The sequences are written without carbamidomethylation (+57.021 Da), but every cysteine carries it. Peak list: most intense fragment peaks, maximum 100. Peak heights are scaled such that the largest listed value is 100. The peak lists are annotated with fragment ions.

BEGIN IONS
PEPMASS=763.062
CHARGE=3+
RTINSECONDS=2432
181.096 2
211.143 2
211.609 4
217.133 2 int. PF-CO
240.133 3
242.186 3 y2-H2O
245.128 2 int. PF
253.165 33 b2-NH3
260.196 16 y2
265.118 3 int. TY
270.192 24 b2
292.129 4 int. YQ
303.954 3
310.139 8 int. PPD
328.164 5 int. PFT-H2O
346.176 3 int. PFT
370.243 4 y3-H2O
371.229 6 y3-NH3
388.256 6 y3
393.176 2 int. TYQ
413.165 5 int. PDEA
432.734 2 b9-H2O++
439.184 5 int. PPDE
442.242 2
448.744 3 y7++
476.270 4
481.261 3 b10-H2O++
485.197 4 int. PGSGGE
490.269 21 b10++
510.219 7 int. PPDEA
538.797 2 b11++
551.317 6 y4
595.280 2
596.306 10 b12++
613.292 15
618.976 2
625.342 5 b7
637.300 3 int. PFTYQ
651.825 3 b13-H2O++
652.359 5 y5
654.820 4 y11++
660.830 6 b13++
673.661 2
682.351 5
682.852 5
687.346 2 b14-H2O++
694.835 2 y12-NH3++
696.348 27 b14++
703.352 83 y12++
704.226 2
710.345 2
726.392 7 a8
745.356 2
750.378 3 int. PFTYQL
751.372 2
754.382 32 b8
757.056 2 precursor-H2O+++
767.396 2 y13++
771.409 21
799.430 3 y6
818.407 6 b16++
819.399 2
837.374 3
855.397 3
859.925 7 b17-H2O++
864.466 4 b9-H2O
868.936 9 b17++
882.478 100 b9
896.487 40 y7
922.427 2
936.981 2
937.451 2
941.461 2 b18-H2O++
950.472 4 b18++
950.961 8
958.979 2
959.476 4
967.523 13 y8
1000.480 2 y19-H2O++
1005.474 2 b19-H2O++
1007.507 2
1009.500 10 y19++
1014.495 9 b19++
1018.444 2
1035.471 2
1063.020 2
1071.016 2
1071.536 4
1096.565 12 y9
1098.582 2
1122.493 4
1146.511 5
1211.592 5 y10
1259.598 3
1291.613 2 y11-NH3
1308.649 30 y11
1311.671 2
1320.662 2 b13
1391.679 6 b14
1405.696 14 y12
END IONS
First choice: LRPGSGGEKPPDEAPFTYQLK
Reliability: near certain
Molecular formula: C103H159N27O32
Theoretical neutral mass: 2286.1644 Da
Explained intensity: 83%
Cleavages seen: 14 of 20
Protein: Titin (Ttn, A2ASS6)
Location: 12880-12900
Observed mass: 2286.164 Da

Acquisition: Species of origin: Mus musculus. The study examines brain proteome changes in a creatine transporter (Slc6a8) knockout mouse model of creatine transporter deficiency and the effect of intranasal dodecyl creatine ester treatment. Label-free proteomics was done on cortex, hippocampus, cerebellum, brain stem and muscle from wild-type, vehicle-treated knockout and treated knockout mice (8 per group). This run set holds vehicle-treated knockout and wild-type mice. Proteolysis was carried out with trypsin. The instrument in this experiment was Q Exactive HF; ions were fragmented by HCD.